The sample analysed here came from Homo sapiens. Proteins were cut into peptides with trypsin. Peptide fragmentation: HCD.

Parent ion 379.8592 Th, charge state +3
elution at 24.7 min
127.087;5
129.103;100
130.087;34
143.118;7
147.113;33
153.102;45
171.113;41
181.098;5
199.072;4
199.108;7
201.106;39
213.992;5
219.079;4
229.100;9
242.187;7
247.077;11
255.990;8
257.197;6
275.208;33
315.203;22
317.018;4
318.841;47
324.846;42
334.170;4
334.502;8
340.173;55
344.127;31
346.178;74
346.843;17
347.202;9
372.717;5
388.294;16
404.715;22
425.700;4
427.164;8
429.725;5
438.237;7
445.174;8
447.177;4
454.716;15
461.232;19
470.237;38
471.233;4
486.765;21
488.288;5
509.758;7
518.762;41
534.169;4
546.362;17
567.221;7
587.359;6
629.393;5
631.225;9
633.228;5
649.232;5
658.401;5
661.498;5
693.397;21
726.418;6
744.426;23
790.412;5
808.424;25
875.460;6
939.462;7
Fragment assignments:
y1-H2O 129.10
y1-NH3 130.09
y1 147.11
a2 171.11
b2-H2O 181.10
b2 199.11
y2-H2O 257.20
y2 275.21
y6-CH4SO 2+ 315.20
int. PMD 344.13
y9 3+ 346.18
y6 2+ 347.20
y7-CH4SO 2+ 372.72
y3 388.29
y7 2+ 404.72
b4-H2O 427.16
y8-CH4SO 2+ 438.24
b4 445.17
y8-H2O 2+ 461.23
y8 2+ 470.24
y9-CH4SO 2+ 486.77
y9-H2O 2+ 509.76
y9 2+ 518.76
y5 546.36
b6-H2O 631.23
b6 649.23
y6 693.40
y7-CH4SO 744.43
y7-H2O 790.41
y7 808.42
y8 939.46
Possible identities:
* TPMDM[+15.9949]GTIKK: 99%
Elemental formula: C47H84N12O16S2
Error: -1.0 ppm
Matched intensity: 63%
Protein: Bromodomain-containing protein 4 (BRD4, O60885)
Neutral mass: 1136.556 Da
Residues the ladder does not order: none